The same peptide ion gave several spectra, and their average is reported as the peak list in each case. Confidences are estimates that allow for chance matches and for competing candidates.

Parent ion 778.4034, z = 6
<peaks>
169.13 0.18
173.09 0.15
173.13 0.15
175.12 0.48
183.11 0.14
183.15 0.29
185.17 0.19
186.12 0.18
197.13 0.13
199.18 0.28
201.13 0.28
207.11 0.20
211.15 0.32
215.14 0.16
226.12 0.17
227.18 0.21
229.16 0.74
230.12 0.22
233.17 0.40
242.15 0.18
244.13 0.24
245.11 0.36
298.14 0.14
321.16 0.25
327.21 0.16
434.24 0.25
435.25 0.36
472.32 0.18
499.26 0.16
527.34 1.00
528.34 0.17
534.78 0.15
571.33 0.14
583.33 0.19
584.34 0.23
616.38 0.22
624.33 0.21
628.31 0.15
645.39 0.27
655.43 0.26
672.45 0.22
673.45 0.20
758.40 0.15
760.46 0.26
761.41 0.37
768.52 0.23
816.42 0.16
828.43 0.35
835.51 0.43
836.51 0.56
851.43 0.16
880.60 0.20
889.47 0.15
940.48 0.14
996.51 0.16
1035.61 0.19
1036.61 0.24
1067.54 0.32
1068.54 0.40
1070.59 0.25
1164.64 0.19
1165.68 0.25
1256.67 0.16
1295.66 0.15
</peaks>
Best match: GVLNDLAKQEGN(deam)VILFIDELHTMVGAGKADGAMDAGNMLKPALAR (confidence 0.85) / GVLN(deam)DLAKQEGNVILFIDELHTMVGAGKADGAMDAGNMLKPALAR (confidence 0.05)
Elemental formula: C202H334N56O64S3; Bond coverage: 12 of 44; Source protein: Chaperone protein ClpB (clpB, P63284); Location: 261-305; Species: Escherichia coli
Matched peaks (first sequence): 527.34 = y5, 175.12 = y1, 1068.54 = b10, 828.43 = y25+++, 655.43 = y6, 1070.59 = y10, 768.52 = y7, 1164.64 = y24-H2O++, 528.34 = y5 M+1, 499.26 = b5, 1256.67 = y12, 851.43 = y17++, 758.40 = y15++, 534.78 = b10++, 571.33 = y11++

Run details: Sample: Escherichia coli. Fragmentation = HCD.